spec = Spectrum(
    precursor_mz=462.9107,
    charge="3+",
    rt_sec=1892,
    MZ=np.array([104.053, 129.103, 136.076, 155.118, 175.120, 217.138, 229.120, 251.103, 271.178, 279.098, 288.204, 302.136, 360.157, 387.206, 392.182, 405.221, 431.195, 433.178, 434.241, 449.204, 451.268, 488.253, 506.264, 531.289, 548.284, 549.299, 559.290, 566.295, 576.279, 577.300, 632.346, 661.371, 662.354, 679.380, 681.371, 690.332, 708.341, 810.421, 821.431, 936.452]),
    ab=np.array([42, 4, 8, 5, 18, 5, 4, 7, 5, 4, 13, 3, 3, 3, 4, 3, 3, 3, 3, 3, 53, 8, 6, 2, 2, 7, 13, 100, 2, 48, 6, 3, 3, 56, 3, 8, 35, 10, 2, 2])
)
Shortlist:
1. KFETAMLDYLR, high
PTMs: none | Chemical formula: C63H99N15O18S | Error: +6.4 ppm | Matched intensity: 93% | Backbone bonds with an ion: 7 of 10 | Protein: ATP synthase subunit alpha (atpA, Q72E02) | Organism: Nitratidesulfovibrio vulgaris
Labelled peaks: y4+ at 566.295, y5+ at 679.380, y3+ at 451.268, b5+ at 577.300, M immonium at 104.053, b6+ at 708.341, y1+ at 175.120, b5-H2O+ at 559.290, y2+ at 288.204, y6+ at 810.421, b4-H2O+ at 488.253, Y immonium at 136.076, b6-H2O+ at 690.332, int(DY-CO) at 251.103, b4+ at 506.264, y2-NH3+ at 271.178, int(LD) at 229.120, int(DY) at 279.098, int(LDY) at 392.182, y5-H2O+ at 661.371, b3-H2O+ at 387.206, int(ETA) at 302.136, y5-NH3+ at 662.354, int(MLD) at 360.157, int(ETAM) at 433.178, int(FETA) at 449.204, int(AMLD) at 431.195, y3-NH3+ at 434.241, b8+ at 936.452, y4-H2O+ at 548.284, b7+ at 821.431

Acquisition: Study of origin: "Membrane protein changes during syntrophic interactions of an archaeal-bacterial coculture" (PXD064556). Species listed for the study: Nitratidesulfovibrio vulgaris str. Hildenborough and Methanococcus maripaludis S2. Peptides were produced with trypsin as the protease. Acquisition: HCD on Orbitrap Exploris 480.